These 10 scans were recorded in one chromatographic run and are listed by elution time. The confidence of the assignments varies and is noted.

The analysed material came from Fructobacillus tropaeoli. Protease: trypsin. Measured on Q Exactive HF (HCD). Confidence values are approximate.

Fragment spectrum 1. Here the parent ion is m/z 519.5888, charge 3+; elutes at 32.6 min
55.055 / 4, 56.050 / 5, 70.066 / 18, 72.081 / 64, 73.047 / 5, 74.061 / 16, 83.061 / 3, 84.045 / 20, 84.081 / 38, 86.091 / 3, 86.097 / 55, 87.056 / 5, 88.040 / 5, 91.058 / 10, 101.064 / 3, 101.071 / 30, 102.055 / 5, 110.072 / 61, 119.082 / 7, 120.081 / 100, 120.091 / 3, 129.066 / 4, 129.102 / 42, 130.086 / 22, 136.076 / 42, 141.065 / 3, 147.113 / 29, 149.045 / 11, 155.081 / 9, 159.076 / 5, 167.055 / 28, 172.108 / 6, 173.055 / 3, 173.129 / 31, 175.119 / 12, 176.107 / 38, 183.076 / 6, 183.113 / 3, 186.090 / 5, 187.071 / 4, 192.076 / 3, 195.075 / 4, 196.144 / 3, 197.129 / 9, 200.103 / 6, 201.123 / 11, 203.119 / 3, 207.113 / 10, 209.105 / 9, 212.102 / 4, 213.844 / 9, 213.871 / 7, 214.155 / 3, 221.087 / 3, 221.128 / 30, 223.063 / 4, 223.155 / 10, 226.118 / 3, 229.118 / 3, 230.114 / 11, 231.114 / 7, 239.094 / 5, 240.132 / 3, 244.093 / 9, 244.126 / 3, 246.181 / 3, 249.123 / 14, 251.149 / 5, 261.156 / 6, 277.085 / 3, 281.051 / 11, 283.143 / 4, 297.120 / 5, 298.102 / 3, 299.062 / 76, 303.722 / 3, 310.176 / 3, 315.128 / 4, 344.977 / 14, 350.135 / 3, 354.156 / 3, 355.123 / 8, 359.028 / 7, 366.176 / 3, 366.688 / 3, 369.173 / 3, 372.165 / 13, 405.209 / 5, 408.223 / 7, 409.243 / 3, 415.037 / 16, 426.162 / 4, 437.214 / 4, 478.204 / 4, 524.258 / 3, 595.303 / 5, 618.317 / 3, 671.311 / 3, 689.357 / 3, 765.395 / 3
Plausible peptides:
#1 YAHIDAPGHADYVK | low
Observed mass: 1555.745 Da
Fragment ions:
  147.113 y1
  74.061 y1++
  246.181 y2
  409.243 y3
  595.303 y5
  366.688 y6++
  372.165 b3
  671.311 b6
  129.102 y1-H2O
  130.086 y1-NH3
  354.156 b3-H2O
  207.113 a2
  226.118 internal APG
  350.135 internal ADY
  366.176 internal HID
  437.214 internal AHID
  478.204 internal PGHAD
  70.066 imm. P
  72.081 imm. V
  84.081 imm. K-NH3
  86.097 imm. L/I
  88.040 imm. D
  110.072 imm. H
  136.076 imm. Y

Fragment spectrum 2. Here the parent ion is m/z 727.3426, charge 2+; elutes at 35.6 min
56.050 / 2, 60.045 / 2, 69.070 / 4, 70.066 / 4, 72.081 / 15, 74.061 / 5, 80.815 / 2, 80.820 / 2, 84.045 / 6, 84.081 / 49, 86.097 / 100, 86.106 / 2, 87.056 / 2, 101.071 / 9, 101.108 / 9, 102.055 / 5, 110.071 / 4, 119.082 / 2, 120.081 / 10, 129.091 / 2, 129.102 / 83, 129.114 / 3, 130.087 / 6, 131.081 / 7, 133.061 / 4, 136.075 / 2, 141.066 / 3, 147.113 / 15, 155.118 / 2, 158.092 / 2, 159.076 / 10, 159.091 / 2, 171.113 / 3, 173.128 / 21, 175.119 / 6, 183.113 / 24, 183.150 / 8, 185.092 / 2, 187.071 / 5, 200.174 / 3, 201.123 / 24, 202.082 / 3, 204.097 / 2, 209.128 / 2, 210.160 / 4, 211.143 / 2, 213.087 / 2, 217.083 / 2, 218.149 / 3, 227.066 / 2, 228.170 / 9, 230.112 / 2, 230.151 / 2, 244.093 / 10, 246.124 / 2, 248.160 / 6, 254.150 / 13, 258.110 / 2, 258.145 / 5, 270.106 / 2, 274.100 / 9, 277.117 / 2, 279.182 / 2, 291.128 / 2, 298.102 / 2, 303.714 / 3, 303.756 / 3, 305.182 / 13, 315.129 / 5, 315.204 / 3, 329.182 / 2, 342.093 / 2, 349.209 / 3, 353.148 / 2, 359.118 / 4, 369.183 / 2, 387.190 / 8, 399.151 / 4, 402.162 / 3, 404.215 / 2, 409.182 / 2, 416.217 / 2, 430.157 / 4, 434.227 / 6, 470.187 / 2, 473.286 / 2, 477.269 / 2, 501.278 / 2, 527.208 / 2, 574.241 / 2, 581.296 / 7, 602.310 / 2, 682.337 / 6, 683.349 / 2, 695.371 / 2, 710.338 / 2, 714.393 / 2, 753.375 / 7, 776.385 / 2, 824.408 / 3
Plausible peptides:
#1 ISADQDAATFESAK | medium
Observed mass: 1452.671 Da
Fragment ions:
  147.113 y1
  218.149 y2
  305.182 y3
  434.227 y4
  581.296 y5
  682.337 y6
  753.375 y7
  824.408 y8
  201.123 b2
  387.190 b4
  129.102 y1-H2O
  130.087 y1-NH3
  416.217 y4-H2O
  183.113 b2-H2O
  254.150 b3-H2O
  369.183 b4-H2O
  173.128 a2
  258.110 internal DAA
  315.129 internal ADQ
  359.118 internal DQD
  402.162 internal SADQ
  430.157 internal ADQD
  60.045 imm. S
  74.061 imm. T
  84.045 imm. E-H2O
  84.081 imm. K-NH3
  86.097 imm. L/I
  101.071 imm. Q
  101.108 imm. K
  102.055 imm. E
  120.081 imm. F

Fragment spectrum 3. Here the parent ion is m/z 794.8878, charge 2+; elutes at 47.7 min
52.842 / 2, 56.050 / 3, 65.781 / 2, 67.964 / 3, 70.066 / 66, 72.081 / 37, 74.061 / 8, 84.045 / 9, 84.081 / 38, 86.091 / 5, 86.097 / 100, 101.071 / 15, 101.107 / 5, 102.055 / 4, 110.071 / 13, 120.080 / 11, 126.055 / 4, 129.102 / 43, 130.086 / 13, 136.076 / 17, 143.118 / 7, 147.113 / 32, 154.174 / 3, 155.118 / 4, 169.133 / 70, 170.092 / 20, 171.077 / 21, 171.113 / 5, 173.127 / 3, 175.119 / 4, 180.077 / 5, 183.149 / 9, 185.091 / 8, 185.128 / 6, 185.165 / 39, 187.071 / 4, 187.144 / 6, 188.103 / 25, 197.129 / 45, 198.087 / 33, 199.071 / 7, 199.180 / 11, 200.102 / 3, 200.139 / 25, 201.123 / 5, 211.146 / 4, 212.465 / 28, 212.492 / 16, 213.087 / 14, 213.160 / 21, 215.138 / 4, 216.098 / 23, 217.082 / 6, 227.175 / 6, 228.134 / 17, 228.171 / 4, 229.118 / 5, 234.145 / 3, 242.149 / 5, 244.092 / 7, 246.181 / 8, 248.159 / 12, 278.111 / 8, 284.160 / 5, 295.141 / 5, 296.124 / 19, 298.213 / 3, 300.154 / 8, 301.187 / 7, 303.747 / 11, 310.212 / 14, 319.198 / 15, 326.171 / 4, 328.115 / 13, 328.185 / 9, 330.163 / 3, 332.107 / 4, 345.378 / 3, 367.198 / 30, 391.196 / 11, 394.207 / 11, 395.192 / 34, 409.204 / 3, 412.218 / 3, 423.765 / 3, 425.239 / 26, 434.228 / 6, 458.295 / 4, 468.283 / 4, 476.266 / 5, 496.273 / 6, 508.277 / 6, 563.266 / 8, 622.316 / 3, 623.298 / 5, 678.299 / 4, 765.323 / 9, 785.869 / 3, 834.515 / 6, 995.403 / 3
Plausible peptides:
#1 QSPVLDALSDEDATK | high
Theoretical neutral mass: 1587.7628 Da; Observed mass: 1587.761 Da; Order not shown by the fragments: Q1-S2, P3-V4, L5-L8
Fragment ions:
  147.113 y1
  248.159 y2
  319.198 y3
  434.228 y4
  563.266 y5
  678.299 y6
  765.323 y7
  216.098 b2
  412.218 b4
  129.102 y1-H2O
  130.086 y1-NH3
  301.187 y3-H2O
  198.087 b2-H2O
  199.071 b2-NH3
  295.141 b3-H2O
  296.124 b3-NH3
  394.207 b4-H2O
  395.192 b4-NH3
  508.277 b5-NH3
  622.316 b6-H2O
  623.298 b6-NH3
  101.071 a1
  188.103 a2
  284.160 internal SPV
  300.154 internal LDA
  310.212 internal PVL
  328.185 internal VLD
  332.107 internal SDE
  425.239 internal PVLD
  496.273 internal PVLDA
  70.066 imm. P
  72.081 imm. V
  74.061 imm. T
  84.045 imm. E-H2O
  84.081 imm. K-NH3
  86.097 imm. L/I
  101.107 imm. K
  102.055 imm. E

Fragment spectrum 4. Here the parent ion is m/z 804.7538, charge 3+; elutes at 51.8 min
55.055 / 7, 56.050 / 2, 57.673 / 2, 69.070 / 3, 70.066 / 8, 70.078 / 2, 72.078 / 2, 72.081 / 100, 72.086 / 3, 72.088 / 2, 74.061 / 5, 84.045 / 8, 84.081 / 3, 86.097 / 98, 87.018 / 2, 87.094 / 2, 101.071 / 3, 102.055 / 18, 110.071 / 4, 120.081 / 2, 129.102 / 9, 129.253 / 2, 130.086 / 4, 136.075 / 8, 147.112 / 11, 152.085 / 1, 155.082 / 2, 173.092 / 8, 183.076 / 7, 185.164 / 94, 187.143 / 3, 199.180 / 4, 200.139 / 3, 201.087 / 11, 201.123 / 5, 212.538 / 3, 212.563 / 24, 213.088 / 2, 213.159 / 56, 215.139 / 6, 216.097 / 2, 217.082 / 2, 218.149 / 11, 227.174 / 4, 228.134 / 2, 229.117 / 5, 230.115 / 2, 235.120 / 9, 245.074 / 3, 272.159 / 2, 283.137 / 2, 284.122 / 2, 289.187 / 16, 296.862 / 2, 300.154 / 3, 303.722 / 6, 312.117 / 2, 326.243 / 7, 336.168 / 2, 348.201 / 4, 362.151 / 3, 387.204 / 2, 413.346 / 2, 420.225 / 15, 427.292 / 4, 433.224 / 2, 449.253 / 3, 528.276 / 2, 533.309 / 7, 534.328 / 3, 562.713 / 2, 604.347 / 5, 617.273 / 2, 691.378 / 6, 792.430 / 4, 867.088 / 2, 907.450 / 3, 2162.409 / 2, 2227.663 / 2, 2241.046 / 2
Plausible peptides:
#1 VIITPHIGGSTVEAEDTSALMAAK via the M+1 peak | high
Theoretical neutral mass: 2410.2414 Da; Observed mass: 2411.240 Da (M+1 peak); Order not shown by the fragments: V1-I2, P5-E15
Fragment ions:
  147.112 y1
  74.061 y1++
  218.149 y2
  289.187 y3
  420.225 y4
  533.309 y5
  604.347 y6
  691.378 y7
  792.430 y8
  907.450 y9
  213.159 b2
  326.243 b3
  427.292 b4
  129.102 y1-H2O
  130.086 y1-NH3
  200.139 y2-H2O
  201.123 y2-NH3
  272.159 y3-NH3
  185.164 a2
  173.092 internal EA-CO
  183.076 internal EA-H2O
  187.143 internal IT-CO
  199.180 internal II-CO
  201.087 internal EA
  215.139 internal IT
  217.082 internal DT
  227.174 internal II
  228.134 internal IGG
  229.117 internal VE
  235.120 internal PH
  245.074 internal ED
  300.154 internal VEA
  336.168 internal TPH
  348.201 internal PHI
  387.204 internal ALMA
  70.066 imm. P
  72.081 imm. V
  84.045 imm. E-H2O
  84.081 imm. K-NH3
  86.097 imm. L/I
  102.055 imm. E
  110.071 imm. H

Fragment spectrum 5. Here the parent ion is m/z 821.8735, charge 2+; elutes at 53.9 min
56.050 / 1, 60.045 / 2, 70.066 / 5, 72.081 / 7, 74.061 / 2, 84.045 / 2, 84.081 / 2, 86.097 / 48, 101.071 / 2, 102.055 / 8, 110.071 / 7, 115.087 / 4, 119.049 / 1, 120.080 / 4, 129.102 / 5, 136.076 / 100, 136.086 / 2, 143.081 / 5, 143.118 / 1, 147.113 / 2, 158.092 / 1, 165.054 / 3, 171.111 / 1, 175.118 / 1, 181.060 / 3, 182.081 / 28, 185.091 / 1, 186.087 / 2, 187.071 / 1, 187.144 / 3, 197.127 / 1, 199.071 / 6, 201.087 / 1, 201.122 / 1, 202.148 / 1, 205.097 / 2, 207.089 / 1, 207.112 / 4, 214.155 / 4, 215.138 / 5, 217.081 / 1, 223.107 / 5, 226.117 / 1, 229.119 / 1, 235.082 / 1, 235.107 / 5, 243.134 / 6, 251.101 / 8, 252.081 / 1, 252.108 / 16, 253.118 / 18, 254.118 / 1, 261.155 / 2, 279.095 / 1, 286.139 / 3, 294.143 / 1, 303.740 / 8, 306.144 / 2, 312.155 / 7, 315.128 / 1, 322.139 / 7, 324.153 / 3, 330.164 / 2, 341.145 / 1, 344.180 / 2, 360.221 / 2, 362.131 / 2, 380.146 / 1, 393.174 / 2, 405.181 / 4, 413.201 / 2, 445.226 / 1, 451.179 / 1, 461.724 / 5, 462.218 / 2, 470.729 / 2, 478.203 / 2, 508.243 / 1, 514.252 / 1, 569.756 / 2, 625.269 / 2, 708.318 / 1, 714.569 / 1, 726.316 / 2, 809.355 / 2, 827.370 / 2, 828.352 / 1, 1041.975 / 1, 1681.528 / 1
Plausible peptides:
#1 HNPEFTTLESYAAY | high
Theoretical neutral mass: 1641.7311 Da; Observed mass: 1641.732 Da; Order not shown by the fragments: H1-N2, P3-E4, E9-Y11
Fragment ions:
  182.081 y1
  253.118 y2
  324.153 y3
  252.108 b2
  478.203 b4
  625.269 b5
  726.316 b6
  827.370 b7
  470.729 b8++
  235.107 y2-H2O
  306.144 y3-H2O
  235.082 b2-NH3
  708.318 b6-H2O
  809.355 b7-H2O
  405.181 b7-H2O++
  461.724 b8-H2O++
  462.218 b8-NH3++
  569.756 b10-H2O++
  115.087 internal AA-CO
  143.081 internal AA
  187.144 internal TL-CO
  197.127 internal TL-H2O
  199.071 internal ES-H2O
  215.138 internal TL
  217.081 internal ES
  223.107 internal SY-CO
  243.134 internal LE
  251.101 internal SY
  312.155 internal LES-H2O
  322.139 internal SYA
  330.164 internal LES
  341.145 internal NPE
  344.180 internal TLE
  362.131 internal ESY-H2O
  380.146 internal ESY
  393.174 internal SYAA
  445.226 internal TTLE
  451.179 internal ESYA
  60.045 imm. S
  70.066 imm. P
  74.061 imm. T
  84.045 imm. E-H2O
  86.097 imm. L/I
  102.055 imm. E
  110.071 imm. H
  120.080 imm. F
  136.076 imm. Y

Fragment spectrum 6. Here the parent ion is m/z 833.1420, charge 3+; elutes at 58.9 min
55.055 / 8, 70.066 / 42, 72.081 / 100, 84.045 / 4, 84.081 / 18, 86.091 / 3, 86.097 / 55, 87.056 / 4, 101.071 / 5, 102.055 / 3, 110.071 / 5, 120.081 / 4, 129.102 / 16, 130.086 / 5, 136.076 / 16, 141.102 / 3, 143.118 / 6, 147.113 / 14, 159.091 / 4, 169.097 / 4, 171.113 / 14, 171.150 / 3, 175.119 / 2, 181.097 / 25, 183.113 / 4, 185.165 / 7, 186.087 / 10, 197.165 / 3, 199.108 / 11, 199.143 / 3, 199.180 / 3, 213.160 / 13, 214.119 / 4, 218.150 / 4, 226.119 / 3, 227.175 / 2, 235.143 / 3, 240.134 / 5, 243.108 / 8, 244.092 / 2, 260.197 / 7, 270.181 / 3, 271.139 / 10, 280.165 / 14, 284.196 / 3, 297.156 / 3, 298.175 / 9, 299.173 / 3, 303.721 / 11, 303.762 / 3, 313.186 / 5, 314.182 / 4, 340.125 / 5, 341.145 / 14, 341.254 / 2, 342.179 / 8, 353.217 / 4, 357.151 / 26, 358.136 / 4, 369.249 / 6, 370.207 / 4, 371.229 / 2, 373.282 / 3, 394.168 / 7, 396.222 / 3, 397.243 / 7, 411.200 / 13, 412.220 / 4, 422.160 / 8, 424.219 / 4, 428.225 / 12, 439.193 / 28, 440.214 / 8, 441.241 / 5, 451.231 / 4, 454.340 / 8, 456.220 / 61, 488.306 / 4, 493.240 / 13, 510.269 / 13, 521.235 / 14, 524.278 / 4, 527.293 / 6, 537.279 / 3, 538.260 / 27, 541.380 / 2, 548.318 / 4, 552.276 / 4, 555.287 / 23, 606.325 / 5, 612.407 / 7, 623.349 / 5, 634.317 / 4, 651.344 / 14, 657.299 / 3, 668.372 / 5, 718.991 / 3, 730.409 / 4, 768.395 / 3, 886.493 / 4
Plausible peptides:
#1 KVLISAPAGDVPTVVYGVNQDILK via the M+1 peak | low
Observed mass: 2496.404 Da (M+1 peak)
Fragment ions:
  147.113 y1
  260.197 y2
  373.282 y3
  488.306 y4
  730.409 y6
  886.493 y8
  341.254 b3
  454.340 b4
  541.380 b5
  612.407 b6
  129.102 y1-H2O
  130.086 y1-NH3
  226.119 internal PAG
  240.134 internal APA
  244.092 internal AGD
  271.139 internal GVN
  280.165 internal VPT-H2O
  297.156 internal APAG
  298.175 internal VPT
  341.145 internal PAGD
  342.179 internal VNQ
  358.136 internal NQD
  397.243 internal VPTV
  440.214 internal PAGDV
  70.066 imm. P
  72.081 imm. V
  84.045 imm. Q-NH3
  84.081 imm. K-NH3
  86.097 imm. L/I
  87.056 imm. N
  101.071 imm. Q
  136.076 imm. Y

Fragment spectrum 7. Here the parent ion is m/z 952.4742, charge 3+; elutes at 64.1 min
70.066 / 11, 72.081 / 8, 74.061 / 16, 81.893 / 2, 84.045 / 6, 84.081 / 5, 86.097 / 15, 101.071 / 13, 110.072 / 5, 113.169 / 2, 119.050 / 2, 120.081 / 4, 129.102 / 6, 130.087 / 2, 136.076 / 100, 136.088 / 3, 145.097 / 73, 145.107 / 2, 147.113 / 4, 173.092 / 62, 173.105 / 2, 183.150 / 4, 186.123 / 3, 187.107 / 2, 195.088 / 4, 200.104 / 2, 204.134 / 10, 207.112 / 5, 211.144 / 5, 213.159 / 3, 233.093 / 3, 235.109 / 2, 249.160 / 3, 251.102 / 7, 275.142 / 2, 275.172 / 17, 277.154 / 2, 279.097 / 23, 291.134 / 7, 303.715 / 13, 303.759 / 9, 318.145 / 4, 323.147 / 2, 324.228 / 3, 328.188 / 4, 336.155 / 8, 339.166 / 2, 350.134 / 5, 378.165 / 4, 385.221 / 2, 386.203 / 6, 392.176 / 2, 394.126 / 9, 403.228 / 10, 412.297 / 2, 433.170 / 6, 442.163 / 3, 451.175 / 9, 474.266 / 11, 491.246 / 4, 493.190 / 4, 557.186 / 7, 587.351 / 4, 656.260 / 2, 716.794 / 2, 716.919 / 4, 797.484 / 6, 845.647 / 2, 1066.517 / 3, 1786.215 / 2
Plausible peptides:
#1 TAYDYDVLYLGAGHGAFDGAPLLAQAGK via the M+1 peak | fairly high
Theoretical neutral mass: 2853.3974 Da; Observed mass: 2854.401 Da (M+1 peak); Order not shown by the fragments: T1-A2, D4-A20, P21-L22
Fragment ions:
  147.113 y1
  74.061 y1++
  204.134 y2
  275.172 y3
  403.228 y4
  474.266 y5
  587.351 y6
  797.484 y8
  173.092 b2
  336.155 b3
  129.102 y1-H2O
  130.087 y1-NH3
  186.123 y2-H2O
  187.107 y2-NH3
  385.221 y4-H2O
  386.203 y4-NH3
  318.145 b3-H2O
  433.170 b4-H2O
  145.097 a2
  183.150 internal PL-CO
  195.088 internal GH
  200.104 internal AQ
  207.112 internal AY-CO
  211.144 internal PL
  213.159 internal VL
  235.109 internal AY
  249.160 internal LY-CO
  251.102 internal YD-CO
  277.154 internal LY
  279.097 internal YD
  323.147 internal GAGH
  324.228 internal PLL
  328.188 internal DVL
  350.134 internal AYD
  378.165 internal YDV
  394.126 internal DYD
  442.163 internal YDY
  493.190 internal DYDV
  557.186 internal YDYD
  70.066 imm. P
  72.081 imm. V
  84.045 imm. Q-NH3
  84.081 imm. K-NH3
  86.097 imm. L/I
  101.071 imm. Q
  110.072 imm. H
  120.081 imm. F
  136.076 imm. Y

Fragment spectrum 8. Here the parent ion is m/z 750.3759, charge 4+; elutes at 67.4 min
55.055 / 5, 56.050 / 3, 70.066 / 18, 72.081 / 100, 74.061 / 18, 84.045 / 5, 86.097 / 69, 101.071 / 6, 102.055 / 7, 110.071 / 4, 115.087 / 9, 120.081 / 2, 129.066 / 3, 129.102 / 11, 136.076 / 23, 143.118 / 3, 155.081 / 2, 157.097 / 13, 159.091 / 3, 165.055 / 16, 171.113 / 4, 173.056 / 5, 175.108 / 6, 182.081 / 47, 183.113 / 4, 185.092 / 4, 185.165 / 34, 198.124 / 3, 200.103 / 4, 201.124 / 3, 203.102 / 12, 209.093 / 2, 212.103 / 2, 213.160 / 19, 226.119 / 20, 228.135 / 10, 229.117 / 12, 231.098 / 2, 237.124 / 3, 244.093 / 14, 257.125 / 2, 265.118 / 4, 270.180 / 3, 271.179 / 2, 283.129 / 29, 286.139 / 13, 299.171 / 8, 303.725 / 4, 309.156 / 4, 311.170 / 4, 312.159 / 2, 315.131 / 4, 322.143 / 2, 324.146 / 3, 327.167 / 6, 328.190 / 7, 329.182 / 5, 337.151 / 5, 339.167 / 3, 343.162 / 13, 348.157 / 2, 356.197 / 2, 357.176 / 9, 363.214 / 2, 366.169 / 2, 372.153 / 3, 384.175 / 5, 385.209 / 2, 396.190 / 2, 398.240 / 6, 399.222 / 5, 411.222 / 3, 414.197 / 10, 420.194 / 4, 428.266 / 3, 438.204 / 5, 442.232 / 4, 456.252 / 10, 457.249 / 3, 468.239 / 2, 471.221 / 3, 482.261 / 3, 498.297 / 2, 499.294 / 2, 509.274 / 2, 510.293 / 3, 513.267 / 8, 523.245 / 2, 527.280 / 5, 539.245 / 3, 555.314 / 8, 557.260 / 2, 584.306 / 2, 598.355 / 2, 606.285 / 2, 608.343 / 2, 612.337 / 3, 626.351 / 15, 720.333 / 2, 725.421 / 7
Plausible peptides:
#1 VLDGAVAVLDGAAGVEPQTETVWHQATTY | fairly high
Theoretical neutral mass: 2997.4720 Da; Observed mass: 2997.474 Da; Order not shown by the fragments: V1-L2, L9-W23, H24-A26
Fragment ions:
  182.081 y1
  283.129 y2
  384.175 y3
  720.333 y6
  213.160 b2
  328.190 b3
  385.209 b4
  456.252 b5
  555.314 b6
  626.351 b7
  725.421 b8
  265.118 y2-H2O
  366.169 y3-H2O
  608.343 b7-H2O
  185.165 a2
  598.355 a7
  129.066 internal GA
  129.102 internal GV-CO
  143.118 internal AV-CO
  157.097 internal GV
  171.113 internal AV
  173.056 internal DG
  175.108 internal TT-CO
  183.113 internal TV-H2O
  185.092 internal TT-H2O
  198.124 internal PQ-CO
  200.103 internal QA
  201.124 internal TV
  203.102 internal TT
  226.119 internal PQ
  228.135 internal GAV
  229.117 internal LD
  231.098 internal TE
  244.093 internal DGA
  257.125 internal GAAG
  270.180 internal VAV
  286.139 internal LDG
  299.171 internal GAVA
  309.156 internal PQT-H2O
  315.131 internal DGAA
  324.146 internal WH
  327.167 internal PQT
  343.162 internal DGAV
  357.176 internal LDGA
  399.222 internal AVLD
  523.245 internal WHQA
  557.260 internal PQTET
  70.066 imm. P
  72.081 imm. V
  74.061 imm. T
  84.045 imm. E-H2O
  86.097 imm. L/I
  101.071 imm. Q
  102.055 imm. E
  110.071 imm. H
  136.076 imm. Y
  159.091 imm. W

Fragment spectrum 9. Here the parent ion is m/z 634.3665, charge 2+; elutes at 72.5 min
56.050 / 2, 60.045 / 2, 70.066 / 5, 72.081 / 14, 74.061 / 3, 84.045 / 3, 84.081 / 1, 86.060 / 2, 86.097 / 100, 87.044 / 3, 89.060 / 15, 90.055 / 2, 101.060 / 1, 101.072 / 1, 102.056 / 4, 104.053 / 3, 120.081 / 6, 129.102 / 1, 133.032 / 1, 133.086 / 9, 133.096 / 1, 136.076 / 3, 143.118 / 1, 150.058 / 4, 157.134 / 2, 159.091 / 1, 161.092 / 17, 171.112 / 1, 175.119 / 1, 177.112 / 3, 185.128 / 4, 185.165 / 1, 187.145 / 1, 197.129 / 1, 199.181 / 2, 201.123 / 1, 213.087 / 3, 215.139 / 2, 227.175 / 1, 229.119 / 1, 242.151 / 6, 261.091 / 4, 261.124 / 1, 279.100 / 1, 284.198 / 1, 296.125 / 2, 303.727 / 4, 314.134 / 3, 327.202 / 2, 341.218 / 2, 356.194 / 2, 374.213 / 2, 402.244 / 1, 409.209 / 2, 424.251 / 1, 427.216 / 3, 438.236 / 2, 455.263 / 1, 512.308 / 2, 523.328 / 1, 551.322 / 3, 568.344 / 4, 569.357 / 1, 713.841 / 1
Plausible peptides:
#1 AGIVNLPDTLLAA | high
Theoretical neutral mass: 1266.7184 Da; Observed mass: 1266.718 Da; Order not shown by the fragments: A1-I3, P7-L11
Fragment ions:
  90.055 y1
  161.092 y2
  242.151 b3
  341.218 b4
  455.263 b5
  568.344 b6
  438.236 b5-NH3
  551.322 b6-NH3
  101.072 a2
  143.118 internal GI-CO
  157.134 internal LA-CO
  171.112 internal GI
  185.128 internal LA
  187.145 internal TL-CO
  197.129 internal TL-H2O
  199.181 internal LL-CO
  213.087 internal PD
  215.139 internal TL
  227.175 internal LL
  296.125 internal PDT-H2O
  314.134 internal PDT
  327.202 internal IVN
  70.066 imm. P
  72.081 imm. V
  74.061 imm. T
  86.097 imm. L/I

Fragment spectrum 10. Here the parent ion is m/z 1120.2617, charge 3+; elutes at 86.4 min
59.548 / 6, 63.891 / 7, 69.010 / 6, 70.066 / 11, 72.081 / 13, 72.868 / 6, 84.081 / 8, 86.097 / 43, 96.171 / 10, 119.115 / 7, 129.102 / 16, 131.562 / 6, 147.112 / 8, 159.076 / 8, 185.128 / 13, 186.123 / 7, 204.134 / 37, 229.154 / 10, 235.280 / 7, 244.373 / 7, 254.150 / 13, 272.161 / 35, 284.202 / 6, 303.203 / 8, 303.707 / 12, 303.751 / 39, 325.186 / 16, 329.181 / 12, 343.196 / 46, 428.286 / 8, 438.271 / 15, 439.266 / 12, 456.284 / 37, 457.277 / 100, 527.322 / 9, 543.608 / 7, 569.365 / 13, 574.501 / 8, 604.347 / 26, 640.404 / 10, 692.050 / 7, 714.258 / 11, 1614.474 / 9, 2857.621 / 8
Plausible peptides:
#1 SALAILAGADPASLVAAIDQDEVGYLTQFPGVGK via the M+1 peak | fairly high
Theoretical neutral mass: 3356.7504 Da; Observed mass: 3357.763 Da (M+1 peak); Order not shown by the fragments: S1-A2, G8-Q28, P30-G31
Fragment ions:
  147.112 y1
  204.134 y2
  303.203 y3
  457.277 y5
  604.347 y6
  159.076 b2
  272.161 b3
  343.196 b4
  456.284 b5
  569.365 b6
  640.404 b7
  129.102 y1-H2O
  186.123 y2-H2O
  254.150 b3-H2O
  325.186 b4-H2O
  438.271 b5-H2O
  428.286 a5
  185.128 internal AL
  70.066 imm. P
  72.081 imm. V
  84.081 imm. K-NH3
  86.097 imm. L/I